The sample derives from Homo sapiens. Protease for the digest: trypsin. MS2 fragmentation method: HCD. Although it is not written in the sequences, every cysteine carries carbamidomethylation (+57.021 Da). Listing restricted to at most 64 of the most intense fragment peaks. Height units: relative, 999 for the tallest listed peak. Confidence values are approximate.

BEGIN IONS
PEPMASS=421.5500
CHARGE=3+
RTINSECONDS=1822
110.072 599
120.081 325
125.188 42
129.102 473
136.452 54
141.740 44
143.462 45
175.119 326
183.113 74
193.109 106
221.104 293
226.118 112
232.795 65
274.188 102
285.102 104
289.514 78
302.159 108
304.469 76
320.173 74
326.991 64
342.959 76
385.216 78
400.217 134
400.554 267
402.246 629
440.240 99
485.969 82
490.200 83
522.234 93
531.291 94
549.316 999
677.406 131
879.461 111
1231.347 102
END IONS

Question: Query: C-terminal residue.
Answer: R = arginine.

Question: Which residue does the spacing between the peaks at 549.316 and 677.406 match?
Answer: For a gap of 128.090, the match is lysine (K), with residue mass 128.095.

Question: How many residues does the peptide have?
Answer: 10 residues.

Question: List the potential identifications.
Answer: HM(+15.99)VSDKFQVR
Match probability: 0.99
Lower-ranked matches: none close

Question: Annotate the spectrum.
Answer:
  175.119 y1 +R
  274.188 y2 +V
  402.246 y3 +Q
  549.316 y4 +F
  677.406 y5 +K
  879.461 y7 +SD
  440.240 y7++
  285.102 b2 +HM(+15.99)
  385.216 y3-NH3
  221.104 b2-CH4SO
  320.173 b3-CH4SO
  522.234 b5-CH4SO
  400.217 precursor-CH4SO+++
  110.072 immonium H
  120.081 immonium F

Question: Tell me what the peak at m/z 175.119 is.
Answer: m/z 175.119 is due to y1, that is, the last residue (R), charge 1+.

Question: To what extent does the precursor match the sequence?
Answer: The calculated value is m/z 421.5485, and the resulting error is +3.5 ppm.